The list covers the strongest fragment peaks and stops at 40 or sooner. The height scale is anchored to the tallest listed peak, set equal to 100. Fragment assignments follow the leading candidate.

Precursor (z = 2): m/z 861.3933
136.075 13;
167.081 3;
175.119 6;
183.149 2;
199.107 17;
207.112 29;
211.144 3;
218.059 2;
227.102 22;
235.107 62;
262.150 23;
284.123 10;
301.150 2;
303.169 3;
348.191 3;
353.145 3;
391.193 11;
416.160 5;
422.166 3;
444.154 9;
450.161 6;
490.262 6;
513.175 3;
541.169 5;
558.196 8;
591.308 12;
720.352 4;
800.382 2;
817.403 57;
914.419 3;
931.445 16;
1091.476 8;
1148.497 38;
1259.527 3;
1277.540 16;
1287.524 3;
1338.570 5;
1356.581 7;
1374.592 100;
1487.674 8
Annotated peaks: 175.12 (y1 +R); 262.15 (y2 +S); 391.19 (y3 +E); 490.26 (y4 +V); 591.31 (y5 +T); 720.35 (y6 +E); 817.40 (y7 +P); 931.45 (y8 +N); 1091.48 (y9 +C[Carbamidomethyl]); 1148.50 (y10 +G); 1277.54 (y11 +E); 1374.59 (y12 +P); 1487.67 (y13 +L); 235.11 (b2 +YA); 348.19 (b3 +L); 800.38 (y7-NH3); 914.42 (y8-NH3); 1259.53 (y11-H2O); 1356.58 (y12-H2O); 207.11 (a2); 183.15 (int. LP-CO); 199.11 (int. PE-CO); 211.14 (int. LP); 218.06 (int. GC[Carbamidomethyl]); 227.10 (int. PE); 284.12 (int. PEG); 444.15 (int. PEGC[Carbamidomethyl]); 558.20 (int. PEGC[Carbamidomethyl]N); 136.08 (immonium Y)
Likeliest peptide: YALPEGC[Carbamidomethyl]NPETVESR (very strong)
Mods: carbamidomethylation on C7 | Precursor error: -0.3 ppm | Cleavages seen: 13 of 14 | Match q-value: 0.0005 | Measured neutral mass: 1720.772 Da | Residues whose order the peaks leave open: Y1-A2

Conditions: Species in the dataset: Spodoptera frugiperda and Trichoplusia ni. The sample: strain: Sf21; material: cells; extract: tryptic peptides, high pH reversed-phase prefractionated; method: MaxQuant Andromeda peak list, HCD FTMS. Cleaved with trypsin. Fragment m/z values are singly charged equivalents where a charge could be assigned, and as recorded otherwise.